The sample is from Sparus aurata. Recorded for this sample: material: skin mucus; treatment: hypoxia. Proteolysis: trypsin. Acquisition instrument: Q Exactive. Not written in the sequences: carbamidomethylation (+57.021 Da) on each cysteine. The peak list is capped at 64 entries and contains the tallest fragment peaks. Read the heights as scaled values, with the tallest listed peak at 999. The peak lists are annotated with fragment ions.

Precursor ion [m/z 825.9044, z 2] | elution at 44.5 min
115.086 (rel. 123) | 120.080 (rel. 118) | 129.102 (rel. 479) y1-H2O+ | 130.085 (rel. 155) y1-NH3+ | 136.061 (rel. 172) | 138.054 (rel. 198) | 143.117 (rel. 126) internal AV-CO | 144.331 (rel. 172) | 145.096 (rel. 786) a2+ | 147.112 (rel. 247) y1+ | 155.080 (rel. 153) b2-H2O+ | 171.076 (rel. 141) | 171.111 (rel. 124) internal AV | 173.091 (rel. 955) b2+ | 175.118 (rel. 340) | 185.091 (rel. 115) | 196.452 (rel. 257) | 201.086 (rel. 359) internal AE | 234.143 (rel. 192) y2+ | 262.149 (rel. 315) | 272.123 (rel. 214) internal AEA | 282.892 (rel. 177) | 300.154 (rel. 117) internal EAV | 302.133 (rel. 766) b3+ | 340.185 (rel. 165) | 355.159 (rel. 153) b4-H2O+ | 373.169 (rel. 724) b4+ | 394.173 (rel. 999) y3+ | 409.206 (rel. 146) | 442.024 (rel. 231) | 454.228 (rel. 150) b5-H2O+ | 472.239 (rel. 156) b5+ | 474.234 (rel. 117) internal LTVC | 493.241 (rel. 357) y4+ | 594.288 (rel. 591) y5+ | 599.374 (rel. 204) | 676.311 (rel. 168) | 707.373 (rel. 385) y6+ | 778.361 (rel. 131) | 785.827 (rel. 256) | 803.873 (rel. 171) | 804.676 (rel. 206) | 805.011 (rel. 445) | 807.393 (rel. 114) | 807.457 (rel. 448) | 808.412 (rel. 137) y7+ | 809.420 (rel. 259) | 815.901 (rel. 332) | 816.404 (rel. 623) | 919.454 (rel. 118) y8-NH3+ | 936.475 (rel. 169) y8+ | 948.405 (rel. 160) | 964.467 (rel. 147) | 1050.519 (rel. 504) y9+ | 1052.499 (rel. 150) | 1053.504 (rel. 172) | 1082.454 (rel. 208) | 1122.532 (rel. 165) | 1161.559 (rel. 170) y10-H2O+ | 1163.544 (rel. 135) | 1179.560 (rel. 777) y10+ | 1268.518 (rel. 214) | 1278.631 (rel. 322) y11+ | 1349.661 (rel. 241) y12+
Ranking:
#1 TAEAVENQTLTVCSK: 0.99
Elemental formula: C67H115N19O27S | Calculated monoisotopic mass: 1649.7931 Da | Share of listed intensity explained: 59% | Bond coverage: 13 of 14 | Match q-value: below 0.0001 | Species: Sparus aurata | Order taken from the database: T1-A2